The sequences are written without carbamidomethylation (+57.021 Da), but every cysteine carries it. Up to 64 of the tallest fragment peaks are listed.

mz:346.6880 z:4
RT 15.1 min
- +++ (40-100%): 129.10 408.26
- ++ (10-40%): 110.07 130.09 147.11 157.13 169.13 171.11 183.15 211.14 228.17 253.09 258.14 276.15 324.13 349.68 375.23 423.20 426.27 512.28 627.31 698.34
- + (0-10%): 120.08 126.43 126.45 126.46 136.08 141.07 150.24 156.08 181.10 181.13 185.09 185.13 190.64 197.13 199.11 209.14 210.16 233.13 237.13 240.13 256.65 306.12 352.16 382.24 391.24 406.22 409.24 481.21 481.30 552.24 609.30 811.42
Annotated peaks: 147.11 (y(1)) | 276.15 (y(2)) | 375.23 (y(3)) | 512.28 (y(4)) | 256.65 (y(4)^2) | 627.31 (y(5)) | 698.34 (y(6)) | 349.68 (y(6)^2) | 811.42 (y(7)) | 406.22 (y(7)^2) | 228.17 (b(2)) | 426.27 (b(4)) | 129.10 (y(1)-H2O) | 130.09 (y(1)-NH3) | 258.14 (y(2)-H2O) | 609.30 (y(5)-H2O) | 210.16 (b(2)-H2O) | 211.14 (b(2)-NH3) | 408.26 (b(4)-H2O) | 409.24 (b(4)-NH3) | 157.13 (LA-CO internal) | 169.13 (VP-CO internal) | 171.11 (PT-CO internal) | 181.10 (PT-H2O internal) | 185.13 (LA internal) | 197.13 (VP internal) | 199.11 (PT internal) | 209.14 (HV-CO internal) | 237.13 (HV internal) | 253.09 (DH internal) | 324.13 (ADH internal) | 352.16 (DHV internal) | 423.20 (ADHV internal) | 481.21 (DHVE internal) | 110.07 (imm H)
Call: KVPTM[+15.9949]LADHVEK
Confidence: near certain, 99%
Monoisotopic mass: 1382.7228 Da; Precursor error: +0.1 ppm; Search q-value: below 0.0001; Protein match: Acetyl-CoA hydrolase (SMACR_09176, A0A8S8ZFY2); Position in protein: 52-63; Order not shown by the fragments: K1-V2, P3-T4

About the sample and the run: Origin (species): Sordaria macrospora. Experimental condition: strain: R19027 (wild type); genotype: wild type; genome: PRJNA391581; material: mycelium; time: 7 days; medium: BMM liquid medium; method: trypsin digestion, pH 8. For digestion, trypsin was used.